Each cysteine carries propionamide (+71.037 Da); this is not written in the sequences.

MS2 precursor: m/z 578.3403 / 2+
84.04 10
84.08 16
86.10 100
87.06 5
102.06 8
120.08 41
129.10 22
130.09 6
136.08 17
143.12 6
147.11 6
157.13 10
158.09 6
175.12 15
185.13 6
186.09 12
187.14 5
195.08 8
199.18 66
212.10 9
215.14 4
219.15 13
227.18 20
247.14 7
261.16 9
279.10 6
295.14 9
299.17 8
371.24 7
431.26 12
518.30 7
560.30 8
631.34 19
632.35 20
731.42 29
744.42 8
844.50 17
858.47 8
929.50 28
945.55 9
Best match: LIANLAEGLGGK
ID confidence: 99%
Monoisotopic mass: 1154.6659 Da
Precursor error: +0.1 ppm
Matched intensity: 63%
Bonds covered: 8 of 11
Neutral mass: 1154.666 Da
Annotated peaks:
84.04  imm E-H2O
84.08  imm K-NH3
86.10  imm L/I
87.06  imm N
102.06  imm E
129.10  y1-H2O
130.09  y1-NH3
147.11  y1
157.13  int(IA-CO)
158.09  int(AN-CO)
185.13  int(IA)
186.09  int(AN)
199.18  a2
227.18  b2
261.16  y3
299.17  int(IAN)
431.26  y5
560.30  y6
631.34  y7
744.42  y8
858.47  y9
929.50  y10

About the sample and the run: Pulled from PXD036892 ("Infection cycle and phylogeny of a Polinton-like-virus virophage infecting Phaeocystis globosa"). Recorded for this sample: method: Q Exactive HF. Digested with trypsin. Fragmentation by HCD.